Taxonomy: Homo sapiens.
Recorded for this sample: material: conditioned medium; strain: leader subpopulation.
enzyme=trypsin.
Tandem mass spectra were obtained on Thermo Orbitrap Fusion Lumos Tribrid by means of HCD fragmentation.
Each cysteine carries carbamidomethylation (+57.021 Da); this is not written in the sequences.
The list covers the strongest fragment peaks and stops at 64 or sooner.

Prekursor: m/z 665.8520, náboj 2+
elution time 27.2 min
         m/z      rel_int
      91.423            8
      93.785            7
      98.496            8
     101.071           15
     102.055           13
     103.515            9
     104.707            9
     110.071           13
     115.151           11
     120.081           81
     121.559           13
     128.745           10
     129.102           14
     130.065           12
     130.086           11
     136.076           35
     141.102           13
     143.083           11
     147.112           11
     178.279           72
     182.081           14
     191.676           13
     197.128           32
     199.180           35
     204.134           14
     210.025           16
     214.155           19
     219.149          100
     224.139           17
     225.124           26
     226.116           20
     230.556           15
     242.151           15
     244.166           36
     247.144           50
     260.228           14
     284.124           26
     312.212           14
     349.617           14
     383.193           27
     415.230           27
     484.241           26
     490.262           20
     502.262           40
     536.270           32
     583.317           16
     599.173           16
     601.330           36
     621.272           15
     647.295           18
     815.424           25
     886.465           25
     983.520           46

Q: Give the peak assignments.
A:
y1	147.11
y2	244.17
y4	415.23
y5	502.26
y6	601.33
y8	815.42
y9	886.47
y10	983.52
b2	247.14
y1-H2O	129.10
y1-NH3	130.09
y6-H2O	583.32
a2	219.15
internal PAD	284.12
internal PADV	383.19
imm. F	120.08

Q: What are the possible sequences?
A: FVTPADVVSGNPK [very strong, 99%]

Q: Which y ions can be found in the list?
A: y1, y2, y4, y5, y6, y8, y9 and y10.

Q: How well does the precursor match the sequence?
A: The calculated m/z equals 665.8537; accordingly, the error equals -2.6 ppm.

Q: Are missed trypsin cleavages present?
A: Zero.

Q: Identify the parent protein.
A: Plastin-1 (PLS1, Q14651), residues 350 to 362 (not unique: other genes encoding it, 1).